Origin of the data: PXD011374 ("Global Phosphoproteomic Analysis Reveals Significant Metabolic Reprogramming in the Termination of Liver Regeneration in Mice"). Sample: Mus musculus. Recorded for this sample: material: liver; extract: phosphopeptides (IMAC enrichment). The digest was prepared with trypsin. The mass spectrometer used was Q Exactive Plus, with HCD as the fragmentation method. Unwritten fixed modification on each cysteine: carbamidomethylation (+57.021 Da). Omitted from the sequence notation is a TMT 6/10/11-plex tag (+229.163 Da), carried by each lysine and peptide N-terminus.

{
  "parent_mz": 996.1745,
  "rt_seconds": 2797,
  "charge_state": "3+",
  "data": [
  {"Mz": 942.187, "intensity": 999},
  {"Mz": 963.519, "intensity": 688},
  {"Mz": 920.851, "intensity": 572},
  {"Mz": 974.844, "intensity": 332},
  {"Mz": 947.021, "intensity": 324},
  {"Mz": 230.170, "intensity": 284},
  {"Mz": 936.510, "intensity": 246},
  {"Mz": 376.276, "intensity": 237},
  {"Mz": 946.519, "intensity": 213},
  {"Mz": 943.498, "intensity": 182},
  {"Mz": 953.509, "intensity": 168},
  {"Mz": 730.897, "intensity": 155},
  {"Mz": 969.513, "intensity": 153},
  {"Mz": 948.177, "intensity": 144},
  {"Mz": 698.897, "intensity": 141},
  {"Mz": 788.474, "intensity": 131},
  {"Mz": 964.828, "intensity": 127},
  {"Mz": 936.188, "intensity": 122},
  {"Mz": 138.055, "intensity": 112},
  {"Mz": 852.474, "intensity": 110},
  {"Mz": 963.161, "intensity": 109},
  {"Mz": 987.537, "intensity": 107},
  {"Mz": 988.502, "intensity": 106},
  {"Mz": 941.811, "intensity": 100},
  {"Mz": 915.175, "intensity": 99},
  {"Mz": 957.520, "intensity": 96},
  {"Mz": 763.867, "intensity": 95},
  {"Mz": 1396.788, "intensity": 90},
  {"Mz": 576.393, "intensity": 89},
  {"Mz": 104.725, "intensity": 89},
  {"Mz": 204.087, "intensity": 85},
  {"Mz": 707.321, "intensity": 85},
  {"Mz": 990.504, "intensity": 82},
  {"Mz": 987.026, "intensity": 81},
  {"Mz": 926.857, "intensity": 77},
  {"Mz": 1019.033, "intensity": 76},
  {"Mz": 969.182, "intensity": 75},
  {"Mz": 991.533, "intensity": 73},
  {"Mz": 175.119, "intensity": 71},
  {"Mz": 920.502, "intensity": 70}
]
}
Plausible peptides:
  RM[Oxidation]S[Phospho]LEGREELPPSVLDEM[Oxidation]SLK (very likely)
Modifications: oxidation on M2, phosphorylation on S3 and oxidation on M18
Formula: C118[13C]8H215N30[15N]2O44PS2
Monoisotopic mass: 2985.4958 Da
Share of listed intensity explained: 36%
Cleavages seen: 5 of 20
Protein match: Caspase-8 (Casp8, O89110)
Protein positions: 186-206
Fragment assignments: 376.28 -> y1 +K | 576.39 -> y3 +SL | 852.47 -> y5 +EM[Oxidation] | 730.90 -> y11^2+ | 707.32 -> b9^2+ | 763.87 -> b10^2+ +L | 788.47 -> y5-CH4SO | 1396.79 -> y11-CH4SO | 698.90 -> y11-CH4SO^2+ | 1019.03 -> b16-H3PO4^2+ | 963.52 -> parent-H3PO4^3+ | 974.84 -> parent-CH4SO^3+ | 990.50 -> parent-NH3^3+ | 230.17 -> intact tag